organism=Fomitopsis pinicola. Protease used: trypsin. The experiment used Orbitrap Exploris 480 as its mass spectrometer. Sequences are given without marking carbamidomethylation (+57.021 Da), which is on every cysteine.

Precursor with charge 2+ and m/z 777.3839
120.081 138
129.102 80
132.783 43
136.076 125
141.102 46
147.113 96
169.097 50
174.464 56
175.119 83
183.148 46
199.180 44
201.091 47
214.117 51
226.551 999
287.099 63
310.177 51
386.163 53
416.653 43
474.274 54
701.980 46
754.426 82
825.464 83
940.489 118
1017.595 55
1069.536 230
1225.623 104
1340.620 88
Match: VNDGVEDAFFTLAR
Assignment confidence: very high
Elemental formula: C69H104N18O23 | Intensity explained: 32% | Bonds covered: 7 of 13 | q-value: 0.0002 | Order taken from the database: V1-N2, G4-V5, F9-A13
Annotation: immonium F = 120.081 | y1+ = 175.119 | b2+ = 214.117 | int NDG = 287.099 | y6+ = 754.426 | y7+ = 825.464 | y8+ = 940.489 | y9+ = 1069.536 | y11+ = 1225.623